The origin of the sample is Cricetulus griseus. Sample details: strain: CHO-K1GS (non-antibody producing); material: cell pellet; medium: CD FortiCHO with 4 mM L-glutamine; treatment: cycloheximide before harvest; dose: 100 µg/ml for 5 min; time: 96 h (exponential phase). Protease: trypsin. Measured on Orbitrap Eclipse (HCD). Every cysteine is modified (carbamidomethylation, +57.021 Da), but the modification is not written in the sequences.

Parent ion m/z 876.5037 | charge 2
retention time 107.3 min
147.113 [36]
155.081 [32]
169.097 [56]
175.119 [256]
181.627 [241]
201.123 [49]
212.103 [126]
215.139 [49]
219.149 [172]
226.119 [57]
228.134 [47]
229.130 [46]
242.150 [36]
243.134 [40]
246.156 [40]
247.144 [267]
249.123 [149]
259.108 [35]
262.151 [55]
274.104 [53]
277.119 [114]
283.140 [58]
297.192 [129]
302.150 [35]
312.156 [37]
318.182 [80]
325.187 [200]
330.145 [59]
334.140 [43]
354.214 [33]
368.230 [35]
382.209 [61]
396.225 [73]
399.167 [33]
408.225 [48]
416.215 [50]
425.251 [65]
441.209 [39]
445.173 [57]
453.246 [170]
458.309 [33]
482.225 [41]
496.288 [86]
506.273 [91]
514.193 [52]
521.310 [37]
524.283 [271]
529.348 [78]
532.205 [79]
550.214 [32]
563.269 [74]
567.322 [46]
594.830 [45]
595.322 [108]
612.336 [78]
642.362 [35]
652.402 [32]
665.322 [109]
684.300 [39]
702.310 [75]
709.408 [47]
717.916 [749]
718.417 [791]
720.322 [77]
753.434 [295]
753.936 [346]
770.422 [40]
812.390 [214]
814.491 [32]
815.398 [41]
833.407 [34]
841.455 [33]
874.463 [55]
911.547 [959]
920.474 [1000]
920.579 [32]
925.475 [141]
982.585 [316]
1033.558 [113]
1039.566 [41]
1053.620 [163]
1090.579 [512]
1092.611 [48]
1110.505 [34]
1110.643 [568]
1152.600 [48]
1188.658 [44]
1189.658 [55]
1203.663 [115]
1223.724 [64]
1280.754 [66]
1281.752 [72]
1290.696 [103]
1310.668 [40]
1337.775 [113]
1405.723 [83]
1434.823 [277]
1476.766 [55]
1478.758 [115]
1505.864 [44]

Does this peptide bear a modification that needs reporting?
No, nothing to report.

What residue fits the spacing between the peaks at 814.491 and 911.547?
The match is proline (P): gap 97.056, residue mass 97.053.

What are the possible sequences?
FVAPGGLGAAPWVALVAR (confidence 99%)

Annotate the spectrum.
y1 +R (175.119), y2 +A (246.156), y4 +LV (458.309), y5 +A (529.348), y7 +WV (814.491), y8 +P (911.547), y9 +A (982.585), y10 +A (1053.620), y11 +G (1110.643), y12 +L (1223.724), y13 +G (1280.754), y14 +G (1337.775), y15 +P (1434.823), y15++ (717.916), y16 +A (1505.864), y16++ (753.434), b2 +FV (247.144), b3 +A (318.182), b7 (642.362), b9 +GA (770.422), b10 +A (841.455), y15-NH3++ (709.408), a2 (219.149), PGG internal (212.103), APG internal (226.119), GGL internal (228.134), LGA internal (242.150), APGG internal (283.140), VAPG internal (325.187), PGGLG internal (382.209), PGGLGA internal (453.246), y15++ isotope (718.417), y16++ isotope (753.936), y13 isotope (1281.752)
Further peaks fit a co-eluting peptide: LEAANLPAGISLPASANLLFSTNSTR [z=3] - b2 (243.134), b6 (612.336), y6 (665.322), y7 (812.390), y8 (925.475), y10 (1152.600), y12 (1310.668), y14 (1478.758)